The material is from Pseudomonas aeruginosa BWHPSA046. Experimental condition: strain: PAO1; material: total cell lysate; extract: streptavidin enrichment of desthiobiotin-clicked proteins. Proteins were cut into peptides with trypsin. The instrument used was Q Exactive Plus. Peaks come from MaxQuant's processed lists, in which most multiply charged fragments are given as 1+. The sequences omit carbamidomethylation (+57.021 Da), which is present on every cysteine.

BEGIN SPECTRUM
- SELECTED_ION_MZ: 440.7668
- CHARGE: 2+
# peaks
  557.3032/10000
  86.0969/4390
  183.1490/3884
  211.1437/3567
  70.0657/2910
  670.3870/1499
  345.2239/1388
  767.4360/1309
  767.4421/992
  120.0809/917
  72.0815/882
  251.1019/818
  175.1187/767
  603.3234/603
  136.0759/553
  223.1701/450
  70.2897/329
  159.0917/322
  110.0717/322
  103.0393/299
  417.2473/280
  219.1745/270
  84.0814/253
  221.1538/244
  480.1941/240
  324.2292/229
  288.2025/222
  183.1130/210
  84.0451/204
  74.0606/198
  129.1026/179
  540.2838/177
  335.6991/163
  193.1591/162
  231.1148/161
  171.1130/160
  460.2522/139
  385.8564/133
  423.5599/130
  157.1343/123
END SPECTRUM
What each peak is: 175.1187 -> y1 | 288.2025 -> y2 | 345.2239 -> y3 | 460.2522 -> y4 | 557.3032 -> y5 | 670.3870 -> y6 | 335.6991 -> y6++ | 767.4421 -> y7 | 211.1437 -> b2 | 324.2292 -> b3 | 183.1490 -> a2 | 171.1130 -> int GL | 70.0657 -> imm. P | 86.0969 -> imm. L/I
Putative peptide: LPLPDGLR
Reliability: confident, 99%
Molecular formula: C40H69N11O11; Calculated monoisotopic mass: 879.5178 Da; Precursor mass error: +1.4 ppm; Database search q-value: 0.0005; Order not fixed by the main ion series: none